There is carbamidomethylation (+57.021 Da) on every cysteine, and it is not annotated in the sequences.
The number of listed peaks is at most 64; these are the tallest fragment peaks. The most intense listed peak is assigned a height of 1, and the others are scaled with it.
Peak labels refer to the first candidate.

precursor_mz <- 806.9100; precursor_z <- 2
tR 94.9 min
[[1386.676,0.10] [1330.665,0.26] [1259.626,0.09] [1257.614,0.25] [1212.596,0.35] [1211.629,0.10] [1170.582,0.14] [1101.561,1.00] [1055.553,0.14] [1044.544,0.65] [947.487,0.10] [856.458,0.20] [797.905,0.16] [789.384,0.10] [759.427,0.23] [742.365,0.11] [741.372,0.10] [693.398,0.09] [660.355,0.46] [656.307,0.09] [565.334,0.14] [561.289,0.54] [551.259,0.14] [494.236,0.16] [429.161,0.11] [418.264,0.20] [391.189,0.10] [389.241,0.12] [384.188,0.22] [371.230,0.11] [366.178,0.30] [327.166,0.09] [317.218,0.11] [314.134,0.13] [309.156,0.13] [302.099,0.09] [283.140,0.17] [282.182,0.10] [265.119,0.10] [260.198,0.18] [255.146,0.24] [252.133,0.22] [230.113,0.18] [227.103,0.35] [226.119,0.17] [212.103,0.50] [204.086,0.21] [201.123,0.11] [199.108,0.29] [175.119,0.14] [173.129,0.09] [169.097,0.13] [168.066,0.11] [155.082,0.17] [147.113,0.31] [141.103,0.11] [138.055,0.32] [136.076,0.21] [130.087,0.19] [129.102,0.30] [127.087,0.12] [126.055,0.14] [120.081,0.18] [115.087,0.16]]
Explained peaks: 147.113: y1; 260.198: y2; 389.241: y3; 561.289: y5; 660.355: y6; 759.427: y7; 947.487: y9; 1044.544: y10; 1101.561: y11; 1330.665: y13; 212.103: b3; 283.140: b4; 384.188: b5; 129.102: y1-H2O; 130.087: y1-NH3; 371.230: y3-H2O; 1212.596: y12-NH3; 741.372: y15-NH3^2; 366.178: b5-H2O; 494.236: b6-H2O; 551.259: b7-H2O; 255.146: a4; 797.905: precursor-H2O^2; 127.087: int(GP-CO); 141.103: int(PA-CO); 155.082: int(GP); 169.097: int(PA); 226.119: int(GPA); 230.113: int(TQ); 302.099: int(GDE); 327.166: int(GPAT)
Best candidate: GGPATQGPGMVVGDELK
Conf.: 90%
Modified residues: none
Formula: C68H113N19O24S
Precursor error: +7.9 ppm
Taxon: Homo sapiens
Observed mass: 1611.805 Da
Order not shown by the fragments: G1-P3, G9-M10, G13-D14

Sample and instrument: Organism: Homo sapiens. Dissociation method: HCD.